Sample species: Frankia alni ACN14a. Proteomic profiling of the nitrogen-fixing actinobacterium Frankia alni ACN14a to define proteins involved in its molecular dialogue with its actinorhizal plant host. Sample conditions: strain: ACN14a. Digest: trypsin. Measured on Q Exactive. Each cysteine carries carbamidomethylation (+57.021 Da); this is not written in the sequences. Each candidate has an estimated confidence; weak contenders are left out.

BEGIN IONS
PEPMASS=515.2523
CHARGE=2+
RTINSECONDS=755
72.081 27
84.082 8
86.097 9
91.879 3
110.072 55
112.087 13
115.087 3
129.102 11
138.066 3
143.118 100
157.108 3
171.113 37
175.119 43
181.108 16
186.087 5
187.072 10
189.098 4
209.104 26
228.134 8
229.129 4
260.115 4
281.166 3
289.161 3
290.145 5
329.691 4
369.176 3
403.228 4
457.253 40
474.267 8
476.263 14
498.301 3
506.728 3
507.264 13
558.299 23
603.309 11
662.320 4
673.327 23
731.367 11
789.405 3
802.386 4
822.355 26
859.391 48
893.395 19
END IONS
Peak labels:
a(2): 143.118
y(9): 859.391
y(1): 175.119
y(5): 457.253
b(2): 171.113
V immonium: 72.081
y(7): 673.327
y(6): 558.299
R-NH3 immonium: 112.087
internal GE: 187.072
b(3): 228.134
internal AGG: 186.087
y(5)++: 229.129
y(1)-H2O: 157.108
y(3): 289.161
Putative peptide: AVGEDTPAGGR, 99%
Mods: none
Molecular formula: C41H68N14O17
Share of listed intensity explained: 58%
Bond coverage: 7 of 10
Taxon: Frankia alni
Residues the ladder does not order: A1-V2, P7-A8